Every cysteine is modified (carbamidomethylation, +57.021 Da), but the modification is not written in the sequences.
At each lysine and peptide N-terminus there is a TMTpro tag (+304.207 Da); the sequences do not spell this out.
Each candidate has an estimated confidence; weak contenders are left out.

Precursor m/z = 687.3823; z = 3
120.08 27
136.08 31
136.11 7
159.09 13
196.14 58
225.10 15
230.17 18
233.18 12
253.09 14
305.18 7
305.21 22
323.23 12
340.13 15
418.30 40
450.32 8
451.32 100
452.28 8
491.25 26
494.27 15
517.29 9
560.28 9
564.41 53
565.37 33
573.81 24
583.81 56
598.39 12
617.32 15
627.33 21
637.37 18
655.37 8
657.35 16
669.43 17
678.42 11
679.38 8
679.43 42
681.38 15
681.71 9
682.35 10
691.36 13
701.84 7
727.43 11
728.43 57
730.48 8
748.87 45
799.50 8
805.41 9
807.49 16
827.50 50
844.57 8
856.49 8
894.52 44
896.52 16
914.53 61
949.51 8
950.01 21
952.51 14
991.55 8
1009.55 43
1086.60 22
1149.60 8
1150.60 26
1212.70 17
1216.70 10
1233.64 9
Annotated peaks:
y1 451.32
y2 564.41
y3 679.43
y4 807.49
y5 894.52
y6 1009.55
y7(2+) 573.81
y8 1233.64
y8(2+) 617.32
b1 418.30
b2 565.37
b3 728.43
b4 827.50
b5 914.53
b7(2+) 583.81
b8(2+) 627.33
b9(2+) 691.36
b10(2+) 748.87
b11(2+) 805.41
y6-H2O 991.55
b5-H2O 896.52
b6-H2O(2+) 517.29
b9-H2O(2+) 682.35
a4 799.50
prec-H2O(3+) 681.38
prec-NH3(3+) 681.71
int. SH 225.10
int. HD 253.09
int. SHD 340.13
F immonium 120.08
Y immonium 136.08
whole tag 305.21
Best hit: IFYVSHDSQDLK
Reliability: very high, 99%
Monoisotopic mass: 2059.1235 Da | Intensity explained: 67% | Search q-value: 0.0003 | Protein's organism: Mus musculus | Observed mass: 2059.125 Da

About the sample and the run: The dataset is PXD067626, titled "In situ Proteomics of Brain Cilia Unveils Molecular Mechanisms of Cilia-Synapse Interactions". The specimen is from Mus musculus. Experimental condition: extract: streptavidin-enriched biotinylated proteins; fraction: fraction 7. Digestion: trypsin. Frag. method: HCD.